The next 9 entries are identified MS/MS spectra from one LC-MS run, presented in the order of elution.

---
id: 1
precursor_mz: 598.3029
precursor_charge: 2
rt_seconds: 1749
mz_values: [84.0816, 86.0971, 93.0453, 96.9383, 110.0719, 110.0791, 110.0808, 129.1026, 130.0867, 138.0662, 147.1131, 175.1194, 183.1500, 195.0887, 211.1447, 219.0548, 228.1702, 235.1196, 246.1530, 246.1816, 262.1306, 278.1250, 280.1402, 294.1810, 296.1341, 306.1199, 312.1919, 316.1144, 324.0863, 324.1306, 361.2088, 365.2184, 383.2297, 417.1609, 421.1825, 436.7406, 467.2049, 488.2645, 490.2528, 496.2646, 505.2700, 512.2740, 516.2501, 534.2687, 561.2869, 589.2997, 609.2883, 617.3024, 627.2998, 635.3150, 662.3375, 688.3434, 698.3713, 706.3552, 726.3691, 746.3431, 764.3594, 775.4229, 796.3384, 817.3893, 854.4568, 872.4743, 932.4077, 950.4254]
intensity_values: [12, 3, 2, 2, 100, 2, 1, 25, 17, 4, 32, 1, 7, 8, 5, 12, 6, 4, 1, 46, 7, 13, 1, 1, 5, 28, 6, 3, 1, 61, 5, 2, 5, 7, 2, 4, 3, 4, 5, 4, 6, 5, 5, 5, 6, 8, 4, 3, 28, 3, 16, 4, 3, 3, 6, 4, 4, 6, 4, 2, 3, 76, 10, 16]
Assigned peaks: 147.1131 y1 +K; 246.1816 y2 +V; 361.2088 y3 +D; 490.2528 y4 +E; 561.2869 y5 +A; 662.3375 y6 +T; 775.4229 y7 +I; 872.4743 y8 +P; 436.7406 y8++; 505.2700 y9++ +H; 324.1306 b3 +EGH; 421.1825 b4 +P; 534.2687 b5 +I; 635.3150 b6 +T; 706.3552 b7 +A; 950.4254 b9 +ED; 129.1026 y1-H2O; 130.0867 y1-NH3; 228.1702 y2-H2O; 854.4568 y8-H2O; 496.2646 y9-H2O++; 306.1199 b3-H2O; 617.3024 b6-H2O; 688.3434 b7-H2O; 817.3893 b8-H2O; 932.4077 b9-H2O; 296.1341 a3; 589.2997 precursor-H2O++; 183.1500 int. PI-CO; 195.0887 int. GH; 211.1447 int. PI; 235.1196 int. HP; 294.1810 int. PIT-H2O; 312.1919 int. PIT; 316.1144 int. AED; 383.2297 int. PITA; 417.1609 int. TAED; 512.2740 int. PITAE; 627.2998 int. PITAED; 84.0816 imm K-NH3; 86.0971 imm L/I; 110.0719 imm H
Candidate: EGHPITAEDVK [confident, 99%]
Elemental formula: C51H82N14O19
Error: +2.7 ppm

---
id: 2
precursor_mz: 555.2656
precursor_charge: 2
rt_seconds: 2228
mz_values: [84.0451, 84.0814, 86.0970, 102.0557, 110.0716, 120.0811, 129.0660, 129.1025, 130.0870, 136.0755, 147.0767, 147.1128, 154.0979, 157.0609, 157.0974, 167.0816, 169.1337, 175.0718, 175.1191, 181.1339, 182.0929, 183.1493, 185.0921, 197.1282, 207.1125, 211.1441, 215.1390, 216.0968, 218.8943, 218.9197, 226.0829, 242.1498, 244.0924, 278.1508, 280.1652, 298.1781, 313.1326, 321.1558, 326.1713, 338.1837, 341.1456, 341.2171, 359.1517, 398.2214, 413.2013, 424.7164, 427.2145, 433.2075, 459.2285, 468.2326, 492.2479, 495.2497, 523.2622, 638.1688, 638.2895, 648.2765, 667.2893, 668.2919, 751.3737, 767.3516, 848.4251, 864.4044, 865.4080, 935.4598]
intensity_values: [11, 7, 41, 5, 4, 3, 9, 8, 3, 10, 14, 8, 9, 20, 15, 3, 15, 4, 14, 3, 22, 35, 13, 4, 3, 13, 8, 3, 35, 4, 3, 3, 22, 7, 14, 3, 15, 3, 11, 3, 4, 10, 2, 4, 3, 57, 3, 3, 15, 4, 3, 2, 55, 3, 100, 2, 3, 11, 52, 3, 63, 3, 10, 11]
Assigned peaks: 175.1191 y1 +R; 338.1837 y2 +Y; 523.2622 y4 +GQ; 638.2895 y5 +D; 751.3737 y6 +L; 848.4251 y7 +P; 424.7164 y7++; 935.4598 y8 +S; 468.2326 y8++; 175.0718 b2 +SS; 321.1558 y2-NH3; 459.2285 y8-H2O++; 157.0609 b2-H2O; 244.0924 b3-H2O; 341.1456 b4-H2O; 147.0767 a2; 157.0974 int. SP-CO; 167.0816 int. SP-H2O; 183.1493 int. PL-CO; 185.0921 int. SP; 211.1441 int. PL; 280.1652 int. SPL-H2O; 298.1781 int. SPL; 326.1713 int. PLD; 413.2013 int. SPLD; 84.0451 imm Q-NH3; 86.0970 imm L/I; 136.0755 imm Y
Candidate: SSSPLDGQYR [confident, 99%]
Elemental formula: C46H72N14O18
Error: +1.6 ppm
Protein's organism: Drosophila melanogaster

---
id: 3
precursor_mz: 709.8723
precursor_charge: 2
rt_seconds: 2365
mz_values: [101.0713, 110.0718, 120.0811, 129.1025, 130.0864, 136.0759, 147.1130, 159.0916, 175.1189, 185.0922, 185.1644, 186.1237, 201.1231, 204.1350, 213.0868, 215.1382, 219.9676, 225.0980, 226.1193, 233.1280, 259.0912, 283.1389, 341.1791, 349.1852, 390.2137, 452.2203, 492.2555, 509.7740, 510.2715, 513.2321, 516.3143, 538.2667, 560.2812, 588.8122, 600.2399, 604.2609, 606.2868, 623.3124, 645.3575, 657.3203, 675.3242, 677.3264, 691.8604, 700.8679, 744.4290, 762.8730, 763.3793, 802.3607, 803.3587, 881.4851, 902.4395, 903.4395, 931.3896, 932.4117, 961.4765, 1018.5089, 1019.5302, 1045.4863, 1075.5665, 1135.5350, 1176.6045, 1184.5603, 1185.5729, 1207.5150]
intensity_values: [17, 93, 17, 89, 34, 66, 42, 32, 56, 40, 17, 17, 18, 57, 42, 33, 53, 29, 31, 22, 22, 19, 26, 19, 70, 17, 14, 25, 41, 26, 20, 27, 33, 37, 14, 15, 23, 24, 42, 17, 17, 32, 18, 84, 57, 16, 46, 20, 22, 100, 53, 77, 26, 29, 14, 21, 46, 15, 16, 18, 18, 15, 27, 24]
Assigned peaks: 175.1189 y1 +R; 516.3143 y4 +LLD; 645.3575 y5 +E; 744.4290 y6 +V; 881.4851 y7 +H; 509.7740 y8++ +H; 1075.5665 y9 +G; 1176.6045 y10 +T; 588.8122 y10++; 538.2667 b5; 675.3242 b6 +H; 903.4395 b8 +VE; 452.2203 b8++; 657.3203 b6-H2O; 215.1382 a2; 510.2715 a5; 700.8679 precursor-H2O++; 110.0718 imm H
Candidate: EITGHHVELLDR [confident, 99%]
Elemental formula: C61H99N19O20
Error: -0.9 ppm
Protein's organism: Drosophila melanogaster
Another precursor seems to contribute: DPYSHPDKPGQPQATDWGK/3 at m/z 708.67, with 147.1130 y1; 204.1350 y2; 213.0868 b2; 390.2137 y3; 600.2399 b5; 606.2868 y5; 677.3264 y6; 902.4395 y8

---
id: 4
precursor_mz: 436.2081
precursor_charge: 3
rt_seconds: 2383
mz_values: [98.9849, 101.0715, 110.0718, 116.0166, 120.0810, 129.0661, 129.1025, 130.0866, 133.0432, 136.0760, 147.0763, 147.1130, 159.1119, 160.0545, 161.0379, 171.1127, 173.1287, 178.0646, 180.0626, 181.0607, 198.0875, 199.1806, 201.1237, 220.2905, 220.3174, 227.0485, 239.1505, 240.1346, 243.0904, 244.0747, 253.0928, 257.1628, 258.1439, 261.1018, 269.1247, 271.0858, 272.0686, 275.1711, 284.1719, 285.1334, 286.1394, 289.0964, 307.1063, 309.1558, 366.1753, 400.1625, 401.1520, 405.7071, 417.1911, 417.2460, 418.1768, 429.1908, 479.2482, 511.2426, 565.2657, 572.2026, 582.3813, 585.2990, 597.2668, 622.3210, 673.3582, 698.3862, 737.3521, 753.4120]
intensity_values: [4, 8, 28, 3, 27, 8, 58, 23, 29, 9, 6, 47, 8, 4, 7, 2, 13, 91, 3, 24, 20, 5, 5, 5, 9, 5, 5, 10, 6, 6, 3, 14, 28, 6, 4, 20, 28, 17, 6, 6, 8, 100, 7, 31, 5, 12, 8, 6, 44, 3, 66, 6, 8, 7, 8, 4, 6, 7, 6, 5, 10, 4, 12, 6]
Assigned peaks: 147.1130 y1 +K; 275.1711 y2 +Q; 622.3210 y5 +SLM[Oxidation]; 737.3521 y6 +D; 511.2426 y8++ +FH; 597.2668 y10++ +GD; 171.1127 b2 +LG; 286.1394 b3 +D; 129.1025 y1-H2O; 130.0866 y1-NH3; 257.1628 y2-H2O; 429.1908 y7-NH3++; 565.2657 y10-CH4SO++; 258.1439 a3; 400.1625 int. DFH; 101.0715 imm Q; 110.0718 imm H; 120.0810 imm F
Candidate: LGDFHDSLM[Oxidation]QK [confident, 99%]
Elemental formula: C56H87N15O19S
Error: +0.1 ppm
Protein's organism: Drosophila melanogaster

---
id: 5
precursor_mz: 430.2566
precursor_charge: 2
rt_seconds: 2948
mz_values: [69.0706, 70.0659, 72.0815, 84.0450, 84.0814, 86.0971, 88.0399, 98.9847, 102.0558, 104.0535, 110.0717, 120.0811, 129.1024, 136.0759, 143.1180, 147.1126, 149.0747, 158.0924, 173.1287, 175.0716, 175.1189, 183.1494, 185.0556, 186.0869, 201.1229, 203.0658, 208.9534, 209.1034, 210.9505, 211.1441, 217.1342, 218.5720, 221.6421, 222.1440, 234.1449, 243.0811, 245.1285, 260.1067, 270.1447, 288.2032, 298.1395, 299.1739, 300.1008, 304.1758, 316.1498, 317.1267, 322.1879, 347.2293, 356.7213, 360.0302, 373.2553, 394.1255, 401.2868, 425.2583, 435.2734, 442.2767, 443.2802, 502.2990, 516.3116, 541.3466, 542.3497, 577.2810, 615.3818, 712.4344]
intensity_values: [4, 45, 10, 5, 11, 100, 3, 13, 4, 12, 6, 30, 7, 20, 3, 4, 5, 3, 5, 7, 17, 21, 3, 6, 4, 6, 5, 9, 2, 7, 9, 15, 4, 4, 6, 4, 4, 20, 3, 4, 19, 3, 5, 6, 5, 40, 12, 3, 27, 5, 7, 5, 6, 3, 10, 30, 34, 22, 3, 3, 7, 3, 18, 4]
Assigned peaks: 175.1189 y1 +R; 373.2553 y3 +VV; 502.2990 y4 +E; 615.3818 y5 +L; 712.4344 y6 +P; 356.7213 y6++; 245.1285 b2 +FP; 158.0924 y1-NH3; 217.1342 a2; 183.1494 int. PL-CO; 211.1441 int. PL; 70.0659 imm P; 72.0815 imm V; 84.0450 imm E-H2O; 86.0971 imm L/I; 102.0558 imm E; 120.0811 imm F
Candidate: FPLEVVR [confident, 98%]
Elemental formula: C41H66N10O10
Error: +2.7 ppm
Protein's organism: Drosophila melanogaster
Another precursor seems to contribute: HALIIYDDLSK/3 at m/z 429.90, with 147.1126 y1; 209.1034 b2; 234.1449 y2; 322.1879 b3; 347.2293 y3; 435.2734 b4; 577.2810 y5

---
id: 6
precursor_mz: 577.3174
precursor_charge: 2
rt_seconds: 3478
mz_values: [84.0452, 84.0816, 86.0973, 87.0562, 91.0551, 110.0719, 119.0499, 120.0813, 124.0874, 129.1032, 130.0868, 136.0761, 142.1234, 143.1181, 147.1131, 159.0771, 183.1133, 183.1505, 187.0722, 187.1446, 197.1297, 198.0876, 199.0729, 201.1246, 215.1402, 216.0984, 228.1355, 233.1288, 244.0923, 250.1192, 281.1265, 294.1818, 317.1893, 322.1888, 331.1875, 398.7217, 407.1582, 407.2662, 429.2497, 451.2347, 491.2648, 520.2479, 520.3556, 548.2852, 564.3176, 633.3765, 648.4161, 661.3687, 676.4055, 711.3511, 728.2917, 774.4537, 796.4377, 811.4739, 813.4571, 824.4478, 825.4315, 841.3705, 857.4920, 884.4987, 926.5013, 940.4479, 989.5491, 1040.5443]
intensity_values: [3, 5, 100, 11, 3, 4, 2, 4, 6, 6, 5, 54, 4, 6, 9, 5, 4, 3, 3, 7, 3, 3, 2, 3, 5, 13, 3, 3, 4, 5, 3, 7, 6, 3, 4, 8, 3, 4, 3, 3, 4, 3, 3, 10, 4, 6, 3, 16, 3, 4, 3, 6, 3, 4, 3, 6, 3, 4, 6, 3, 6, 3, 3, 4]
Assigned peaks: 147.1131 y1 +K; 294.1818 y2 +F; 407.2662 y3 +L; 520.3556 y4 +L; 648.4161 y5 +Q; 811.4739 y6 +Y; 926.5013 y7 +D; 1040.5443 y8 +N; 228.1355 b2 +IN; 129.1032 y1-H2O; 130.0868 y1-NH3; 407.1582 int. DYQ; 84.0452 imm Q-NH3; 84.0816 imm K-NH3; 86.0973 imm L/I; 87.0562 imm N; 120.0813 imm F; 136.0761 imm Y
Candidate: INDYQLLFK [confident, 99%]
Elemental formula: C55H84N12O15
Error: +2.0 ppm
Protein's organism: Drosophila melanogaster

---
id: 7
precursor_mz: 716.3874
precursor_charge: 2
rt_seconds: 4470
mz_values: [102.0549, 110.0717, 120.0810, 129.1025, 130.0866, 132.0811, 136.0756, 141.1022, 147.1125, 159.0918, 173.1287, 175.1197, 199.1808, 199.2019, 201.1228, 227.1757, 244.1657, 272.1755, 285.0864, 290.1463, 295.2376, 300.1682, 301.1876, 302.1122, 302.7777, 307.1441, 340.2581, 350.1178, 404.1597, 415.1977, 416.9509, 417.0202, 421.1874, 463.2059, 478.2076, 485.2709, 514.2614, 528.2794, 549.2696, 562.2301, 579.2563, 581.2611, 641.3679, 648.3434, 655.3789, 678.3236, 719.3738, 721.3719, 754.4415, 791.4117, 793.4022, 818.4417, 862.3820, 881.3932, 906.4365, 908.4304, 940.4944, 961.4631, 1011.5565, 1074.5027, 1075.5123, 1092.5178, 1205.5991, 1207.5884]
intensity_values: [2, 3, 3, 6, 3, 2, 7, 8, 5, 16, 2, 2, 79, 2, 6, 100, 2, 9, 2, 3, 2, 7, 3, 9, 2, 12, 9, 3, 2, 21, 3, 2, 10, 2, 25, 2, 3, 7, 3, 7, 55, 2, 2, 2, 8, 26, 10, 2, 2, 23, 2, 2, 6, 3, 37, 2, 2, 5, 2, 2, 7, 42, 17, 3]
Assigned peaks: 147.1125 y1 +K; 307.1441 y2 +C[Carbamidomethyl]; 421.1874 y3 +N; 478.2076 y4 +G; 579.2563 y5 +T; 678.3236 y6 +V; 791.4117 y7 +L; 906.4365 y8 +D; 1092.5178 y9 +W; 1205.5991 y10 +I; 227.1757 b2 +IL; 340.2581 b3 +I; 641.3679 b5 +WD; 754.4415 b6 +L; 129.1025 y1-H2O; 130.0866 y1-NH3; 404.1597 y3-NH3; 562.2301 y5-NH3; 1074.5027 y9-H2O; 199.1808 a2; 173.1287 int. VT-CO; 201.1228 int. VT; 302.1122 int. WD; 415.1977 int. IWD; 528.2794 int. LIWD; 159.0918 imm W
Candidate: ILIWDLVTGNC[Carbamidomethyl]K [confident, 99%]
Elemental formula: C65H106N16O18S
Error: +0.8 ppm

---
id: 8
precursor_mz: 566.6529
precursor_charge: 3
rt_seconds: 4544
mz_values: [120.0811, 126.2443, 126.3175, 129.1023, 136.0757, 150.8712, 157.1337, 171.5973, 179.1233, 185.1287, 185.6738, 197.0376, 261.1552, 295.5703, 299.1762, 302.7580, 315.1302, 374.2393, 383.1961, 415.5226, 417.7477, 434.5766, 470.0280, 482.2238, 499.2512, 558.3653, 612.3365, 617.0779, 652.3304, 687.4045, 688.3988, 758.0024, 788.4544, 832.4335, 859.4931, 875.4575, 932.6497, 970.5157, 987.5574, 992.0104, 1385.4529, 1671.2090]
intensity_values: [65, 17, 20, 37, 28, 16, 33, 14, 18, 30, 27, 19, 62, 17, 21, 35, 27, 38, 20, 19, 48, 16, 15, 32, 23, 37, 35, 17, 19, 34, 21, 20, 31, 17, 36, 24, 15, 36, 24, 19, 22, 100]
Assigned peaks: 261.1552 y2 +NK; 374.2393 y3 +L; 558.3653 y5 +AL; 687.4045 y6 +E; 788.4544 y7 +T; 859.4931 y8 +A; 987.5574 y9 +Q; 185.1287 b2 +LA; 612.3365 b6; 129.1023 y1-H2O; 970.5157 y9-NH3; 157.1337 a2; 315.1302 int. ENA
Candidate: LAIENAVQATEALLNK [confident, 99%]
Elemental formula: C74H128N20O25
Error: +0.5 ppm
Protein's organism: Drosophila melanogaster

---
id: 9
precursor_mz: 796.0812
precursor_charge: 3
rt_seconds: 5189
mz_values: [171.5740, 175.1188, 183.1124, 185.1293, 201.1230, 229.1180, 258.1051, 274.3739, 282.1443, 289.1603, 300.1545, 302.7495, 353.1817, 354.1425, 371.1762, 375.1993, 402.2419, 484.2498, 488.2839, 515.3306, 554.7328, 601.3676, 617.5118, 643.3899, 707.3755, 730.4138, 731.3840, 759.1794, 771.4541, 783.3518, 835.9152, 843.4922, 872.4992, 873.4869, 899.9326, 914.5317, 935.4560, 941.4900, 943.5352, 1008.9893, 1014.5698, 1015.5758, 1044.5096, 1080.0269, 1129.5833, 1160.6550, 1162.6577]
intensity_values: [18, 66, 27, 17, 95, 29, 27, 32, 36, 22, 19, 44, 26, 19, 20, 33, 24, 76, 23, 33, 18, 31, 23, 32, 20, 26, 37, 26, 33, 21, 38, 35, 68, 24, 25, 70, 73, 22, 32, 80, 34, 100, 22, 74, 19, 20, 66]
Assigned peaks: 175.1188 y1 +R; 375.1993 y3 +AE; 488.2839 y4 +L; 601.3676 y5 +L; 730.4138 y6 +E; 843.4922 y7 +L; 914.5317 y8 +A; 1015.5758 y9 +T; 1162.6577 y10 +F; 1129.5833 y20++; 484.2498 b4; 783.3518 b7 +PSD; 354.1425 b3-NH3; 300.1545 int. DIA
Candidate: QNQLPSDIAQEFTALELLAER [confident, 99%]
Elemental formula: C104H168N28O36
Error: +1.7 ppm
Protein's organism: Drosophila melanogaster

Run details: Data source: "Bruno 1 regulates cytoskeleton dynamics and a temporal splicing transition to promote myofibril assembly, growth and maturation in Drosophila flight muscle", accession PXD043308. The biological source of the sample is Drosophila melanogaster. Recorded for this sample: material: flight muscle. The proteins underwent trypsin digestion. For these measurements the instrument was Q Exactive HF and fragmentation was done by HCD.